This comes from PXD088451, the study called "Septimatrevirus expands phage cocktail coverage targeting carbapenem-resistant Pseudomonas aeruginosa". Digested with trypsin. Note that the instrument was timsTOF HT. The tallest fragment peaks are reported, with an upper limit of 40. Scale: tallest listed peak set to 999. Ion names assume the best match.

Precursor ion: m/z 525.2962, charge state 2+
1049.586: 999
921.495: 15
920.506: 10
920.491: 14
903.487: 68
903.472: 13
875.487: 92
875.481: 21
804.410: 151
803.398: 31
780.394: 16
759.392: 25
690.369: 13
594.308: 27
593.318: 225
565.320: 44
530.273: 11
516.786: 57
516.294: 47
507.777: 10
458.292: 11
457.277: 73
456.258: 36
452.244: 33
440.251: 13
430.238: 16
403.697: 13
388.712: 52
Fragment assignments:
457.277 y4
780.394 y7 +GEH
456.258 b4
593.318 b5 +H
690.369 b6 +P
804.410 b7 +N
903.487 b8 +V
452.244 b8^2+
440.251 y4-17
565.320 a5
875.487 a8
516.294 prec-18^2+
516.786 prec-17^2+
1049.586 prec
Leading candidate: LRGEHPNVK, probability 99%
Modifications: none
Chemical formula: C45H76N16O13
Calculated mass: 1048.5778 Da
Precursor error: +0.1 ppm
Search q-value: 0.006